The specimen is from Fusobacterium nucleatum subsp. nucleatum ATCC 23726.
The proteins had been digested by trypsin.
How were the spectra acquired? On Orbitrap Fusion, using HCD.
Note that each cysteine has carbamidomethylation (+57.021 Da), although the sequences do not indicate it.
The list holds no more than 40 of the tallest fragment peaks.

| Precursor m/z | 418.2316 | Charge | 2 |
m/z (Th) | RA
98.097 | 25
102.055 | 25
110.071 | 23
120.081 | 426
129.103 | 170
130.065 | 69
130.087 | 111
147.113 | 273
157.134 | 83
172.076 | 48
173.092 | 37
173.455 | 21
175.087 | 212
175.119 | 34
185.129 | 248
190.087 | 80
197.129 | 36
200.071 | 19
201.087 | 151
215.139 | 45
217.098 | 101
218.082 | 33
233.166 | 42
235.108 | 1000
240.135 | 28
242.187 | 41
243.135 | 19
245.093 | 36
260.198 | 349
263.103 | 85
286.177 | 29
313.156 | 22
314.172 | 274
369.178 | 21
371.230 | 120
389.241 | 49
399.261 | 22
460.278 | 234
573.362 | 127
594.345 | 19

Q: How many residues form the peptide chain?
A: The peptide has 7 residues.

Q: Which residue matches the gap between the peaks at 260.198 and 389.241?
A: For a gap of 129.043, the match is glutamate (E), with residue mass 129.043.

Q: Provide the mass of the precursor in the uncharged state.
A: The m/z less the proton mass (1.00728), all multiplied by 2, is 834.449 Da.

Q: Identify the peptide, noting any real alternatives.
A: DFIAEIK
Confidence: almost certain, 99%

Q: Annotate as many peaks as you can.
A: a2 = 235.108 | F immonium = 120.081 | y2 = 260.198 | IAE internal = 314.172 | y1 = 147.113 | IA internal = 185.129 | y4 = 460.278 | y1-18 = 129.103 | AE internal = 201.087 | y5 = 573.362 | y3-18 = 371.230 | y1-17 = 130.087 | b2 = 263.103 | IA-28 internal = 157.134 | y3 = 389.241 | EI-28 internal = 215.139 | y2-18 = 242.187 | AE-28 internal = 173.092 | b2-18 = 245.093 | E immonium = 102.055 | EI internal = 243.135